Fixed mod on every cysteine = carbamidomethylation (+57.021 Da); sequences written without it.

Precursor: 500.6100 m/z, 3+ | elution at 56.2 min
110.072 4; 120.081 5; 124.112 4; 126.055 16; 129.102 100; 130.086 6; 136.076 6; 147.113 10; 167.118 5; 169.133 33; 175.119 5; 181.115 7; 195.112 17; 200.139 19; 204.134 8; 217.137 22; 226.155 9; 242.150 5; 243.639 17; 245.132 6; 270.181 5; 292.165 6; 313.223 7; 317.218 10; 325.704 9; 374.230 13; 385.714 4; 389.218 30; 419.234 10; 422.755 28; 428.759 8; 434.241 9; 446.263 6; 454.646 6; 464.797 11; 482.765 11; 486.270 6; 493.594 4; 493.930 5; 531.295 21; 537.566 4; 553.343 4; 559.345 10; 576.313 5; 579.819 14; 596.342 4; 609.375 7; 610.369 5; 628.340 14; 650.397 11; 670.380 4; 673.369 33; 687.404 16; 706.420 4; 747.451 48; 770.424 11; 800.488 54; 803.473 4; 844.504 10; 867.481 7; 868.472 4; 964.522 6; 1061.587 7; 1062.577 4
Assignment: LMPPPPPPPGPM[Oxidation]KK
ID confidence: confident
Not ruled out: none found
Monoisotopic mass: 1498.8040 Da; Measured neutral mass: 1498.808 Da; Order not fixed by the main ion series: L1-M2, G10-K13
What each peak is:
  147.113 y1+
  576.313 y5+
  673.369 y6+
  770.424 y7+
  385.714 y7++
  867.481 y8+
  434.241 y8++
  964.522 y9+
  482.765 y9++
  1061.587 y10+
  531.295 y10++
  579.819 y11++
  628.340 y12++
  419.234 y12+++
  245.132 b2+
  129.102 y1-H2O+
  130.086 y1-NH3+
  609.375 y6-CH4SO+
  706.420 y7-CH4SO+
  803.473 y8-CH4SO+
  217.137 a2+
  292.165 internal PPP
  389.218 internal PPPP
  486.270 internal PPPPP

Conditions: Species sampled: Homo sapiens. Conditions of this sample: strain: HEK293T; material: cells. Digest: trypsin. The data were collected using HCD fragmentation.